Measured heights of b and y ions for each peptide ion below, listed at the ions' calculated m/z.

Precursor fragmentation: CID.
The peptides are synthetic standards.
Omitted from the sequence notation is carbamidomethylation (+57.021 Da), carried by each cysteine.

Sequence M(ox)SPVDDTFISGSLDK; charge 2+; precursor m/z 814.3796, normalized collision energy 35
[235.075, 2.4] b2
[262.140, 2.3] y2
[332.127, 0.9] b3
[360.200, 0.8] y7 2+
[375.224, 2.4] y3
[431.196, 5.2] b4
[462.256, 2.0] y4
[484.258, 1.3] y9 2+
[519.277, 13.3] y5
[546.223, 7.5] b5
[599.285, 1.3] y11 2+
[606.309, 35.0] y6
[661.250, 6.4] b6
[697.346, 100.0] y13 2+
[719.393, 15.4] y7
[740.862, 3.0] y14 2+
[762.297, 5.3] b7
[866.462, 11.2] y8
[909.366, 6.0] b8
[967.509, 10.4] y9
[1022.450, 12.4] b9
[1082.536, 17.6] y10
[1109.482, 4.5] b10
[1166.503, 1.6] b11
[1197.563, 20.7] y11
[1253.535, 1.3] b12
[1296.632, 2.4] y12
[1366.620, 1.1] b13
[1393.685, 36.8] y13
[1480.717, 1.2] y14
[1481.646, 3.1] b14

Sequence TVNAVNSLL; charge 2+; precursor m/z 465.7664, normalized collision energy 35
[132.102, 3.1] y1
[201.123, 9.6] b2
[245.186, 8.2] y2
[315.166, 10.9] b3
[332.218, 19.7] y3
[386.203, 28.8] b4
[446.261, 100.0] y4
[485.272, 78.0] b5
[545.329, 7.8] y5
[599.315, 20.0] b6
[616.366, 5.6] y6
[686.347, 14.0] b7
[730.409, 6.4] y7
[799.431, 68.0] b8
[829.478, 0.2] y8

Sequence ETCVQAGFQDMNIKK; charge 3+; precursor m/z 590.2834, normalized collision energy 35
[231.098, 0.5] b2
[251.671, 0.3] y4 2+
[275.208, 0.4] y2
[317.191, 0.9] y5 2+
[374.705, 1.9] y6 2+
[388.292, 0.9] y3
[391.128, 0.4] b3
[438.734, 2.0] y7 2+
[490.197, 0.5] b4
[502.335, 0.6] y4
[512.268, 2.7] y8 2+
[540.779, 29.0] y9 2+
[576.298, 27.0] y10 2+
[618.255, 0.2] b5
[640.327, 100.0] y11 2+
[689.292, 1.0] b6
[689.861, 21.2] y12 2+
[746.314, 0.2] b7
[748.402, 0.6] y6
[769.876, 16.1] y13 2+
[811.869, 0.4] b14 2+
[820.400, 0.4] y14 2+
[876.461, 0.3] y7
[893.382, 0.1] b8
[1021.441, 0.1] b9
[1023.529, 0.1] y8
[1136.468, 0.1] b10
[1151.588, 0.1] y10

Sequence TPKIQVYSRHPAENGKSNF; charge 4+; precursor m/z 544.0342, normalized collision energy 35
[166.086, 11.0] y1
[199.108, 4.2] b2
[248.132, 0.8] y4 2+
[276.642, 3.4] y5 2+
[280.129, 2.9] y2
[284.676, 3.0] b5 2+
[327.203, 2.8] b3
[333.664, 1.6] y6 2+
[334.211, 6.1] b6 2+
[358.542, 1.1] b9 3+
[367.161, 2.3] y3
[367.509, 2.3] y10 3+
[398.185, 5.8] y7 2+
[404.228, 6.8] b10 3+
[415.742, 5.6] b7 2+
[419.543, 2.6] y11 3+
[436.579, 23.3] b11 3+
[440.287, 2.9] b4
[460.258, 76.9] b12 3+
[482.230, 100.0] y9 2+
[503.272, 93.4] b13 3+
[537.309, 17.1] b9 2+
[550.760, 2.1] y10 2+
[552.278, 7.8] y5
[560.294, 6.5] b15 3+
[568.345, 14.3] b5
[578.617, 1.8] y15 3+
[605.838, 91.3] b10 2+
[616.311, 12.6] y16 3+
[628.810, 5.2] y11 2+
[632.003, 12.8] b17 3+
[654.365, 5.8] b11 2+
[659.010, 41.4] y17 3+
[666.321, 29.0] y6
[667.414, 26.4] b6
[670.017, 33.1] b18 3+
[672.326, 55.1] y12 2+
[689.883, 19.0] b12 2+
[691.361, 25.3] y18 3+
[753.858, 62.5] y13 2+
[754.404, 62.5] b13 2+
[795.363, 41.7] y7
[803.392, 13.8] y14 2+
[811.426, 1.4] b14 2+
[830.477, 1.4] b7
[839.937, 6.0] b15 2+
[866.400, 5.9] y8
[867.421, 3.8] y15 2+
[917.509, 1.5] b8
[923.963, 1.7] y16 2+
[947.500, 0.3] b17 2+
[963.453, 1.9] y9
[1004.522, 0.2] b18 2+
[1073.610, 1.7] b9
[1100.512, 0.2] y10
[1256.613, 0.1] y11